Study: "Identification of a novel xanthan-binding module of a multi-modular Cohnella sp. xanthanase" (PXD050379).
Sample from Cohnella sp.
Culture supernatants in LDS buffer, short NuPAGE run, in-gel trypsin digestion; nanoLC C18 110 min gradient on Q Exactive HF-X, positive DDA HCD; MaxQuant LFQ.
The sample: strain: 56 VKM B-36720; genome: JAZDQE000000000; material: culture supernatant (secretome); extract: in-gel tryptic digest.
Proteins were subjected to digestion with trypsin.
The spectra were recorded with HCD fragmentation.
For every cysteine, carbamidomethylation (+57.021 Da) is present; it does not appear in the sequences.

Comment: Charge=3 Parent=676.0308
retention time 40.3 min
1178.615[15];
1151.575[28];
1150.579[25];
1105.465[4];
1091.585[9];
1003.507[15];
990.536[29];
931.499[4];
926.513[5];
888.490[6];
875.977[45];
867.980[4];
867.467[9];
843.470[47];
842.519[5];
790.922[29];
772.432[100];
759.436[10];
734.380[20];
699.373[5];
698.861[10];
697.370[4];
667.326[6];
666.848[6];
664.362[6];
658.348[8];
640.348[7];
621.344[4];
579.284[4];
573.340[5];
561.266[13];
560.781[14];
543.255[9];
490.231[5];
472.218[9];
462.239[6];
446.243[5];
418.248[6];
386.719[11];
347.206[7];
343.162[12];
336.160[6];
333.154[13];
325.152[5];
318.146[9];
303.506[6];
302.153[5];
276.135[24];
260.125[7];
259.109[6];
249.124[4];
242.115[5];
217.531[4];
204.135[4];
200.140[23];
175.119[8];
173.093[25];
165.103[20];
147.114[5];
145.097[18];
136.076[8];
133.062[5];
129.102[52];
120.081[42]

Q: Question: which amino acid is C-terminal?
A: That is lysine (K).

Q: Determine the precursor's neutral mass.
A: From (m/z − 1.00728) × 3 we get 2025.071 Da.

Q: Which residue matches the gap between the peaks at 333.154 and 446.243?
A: Gap: 113.089 | Match: leucine or isoleucine (L/I) | Residue mass: 113.084

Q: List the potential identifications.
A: FQGIIANGGELTKHEVQGK, probability 0.99

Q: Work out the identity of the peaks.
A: 129.10 -> y1-H2O, 875.98 -> y17++, 120.08 -> immonium F, 790.92 -> y15++, 276.14 -> b2, 734.38 -> y14++, 333.15 -> b3, 698.86 -> y13++, 867.47 -> y17-NH3++, 259.11 -> b2-NH3, 418.25 -> a4, 147.11 -> y1, 926.51 -> y8, 446.24 -> b4, 931.50 -> b18-H2O++, 697.37 -> y6, 204.14 -> y2
Probable second peptide in the scan: TASTFAPNATITR, charge 2, m/z 675.86; its peaks: 173.09 -> b2, 175.12 -> y1, 260.13 -> b3, 772.43 -> y7, 843.47 -> y8, 990.54 -> y9, 1091.59 -> y10, 1178.62 -> y11